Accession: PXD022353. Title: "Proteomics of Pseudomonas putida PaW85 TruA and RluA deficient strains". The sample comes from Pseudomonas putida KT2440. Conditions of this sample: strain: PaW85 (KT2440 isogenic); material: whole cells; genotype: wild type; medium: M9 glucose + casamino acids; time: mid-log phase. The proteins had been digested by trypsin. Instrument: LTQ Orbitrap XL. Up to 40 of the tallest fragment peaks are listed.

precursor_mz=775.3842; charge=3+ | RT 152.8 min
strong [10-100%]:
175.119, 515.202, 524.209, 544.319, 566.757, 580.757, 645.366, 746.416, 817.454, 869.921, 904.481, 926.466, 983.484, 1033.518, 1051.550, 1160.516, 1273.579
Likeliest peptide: EC[Carbamidomethyl]ENREQTLLFSATTGGAALR - highly likely, 90%
Mods: carbamidomethylation on C2 | Theoretical neutral mass: 2323.1227 Da | Backbone bonds with an ion: 9 of 20 | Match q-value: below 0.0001 | Neutral mass: 2323.131 Da
Ions assigned: 746.416 [y_8], 904.481 [y_10], 544.319 [y_6], 1051.550 [y_11], 645.366 [y_7], 515.202 [b_8-18^2+], 175.119 [y_1], 580.757 [b_9^2+], 817.454 [y_9], 1273.579 [b_10], 1160.516 [b_9], 524.209 [b_8^2+]